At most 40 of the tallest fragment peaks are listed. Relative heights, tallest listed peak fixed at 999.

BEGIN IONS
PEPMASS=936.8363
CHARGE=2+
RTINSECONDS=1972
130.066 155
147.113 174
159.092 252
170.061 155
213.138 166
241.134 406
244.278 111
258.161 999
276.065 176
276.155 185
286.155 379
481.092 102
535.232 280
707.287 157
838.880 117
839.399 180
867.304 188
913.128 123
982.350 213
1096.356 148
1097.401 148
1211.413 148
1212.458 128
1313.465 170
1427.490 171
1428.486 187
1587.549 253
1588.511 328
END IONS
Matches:
  WVC(cam)DTDNDC(cam)GDGSDEK: 99%
Mods: carbamidomethylation on C3 and carbamidomethylation on C9
Theoretical neutral mass: 1871.6574 Da
Error: +0.3 ppm
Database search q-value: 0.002
Cleavage: one end was not made by the enzyme
What each peak is: 147.113 y1; 159.092 imm(W); 258.161 a2; 276.065 int(C(cam)D); 276.155 y2; 286.155 b2; 535.232 y5; 707.287 y7; 867.304 y8; 982.350 y9; 1211.413 y11; 1427.490 y13; 1428.486 y13 isotope

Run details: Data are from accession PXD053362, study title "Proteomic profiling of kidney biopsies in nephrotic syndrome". Source species: Homo sapiens. Sample details: material: laser-microdissected kidney biopsy tissue (FFPE); clinical group: idiopathic nephrotic syndrome. Protein cleavage by trypsin. Tandem mass spectra were obtained on Orbitrap Exploris 480 by means of HCD fragmentation.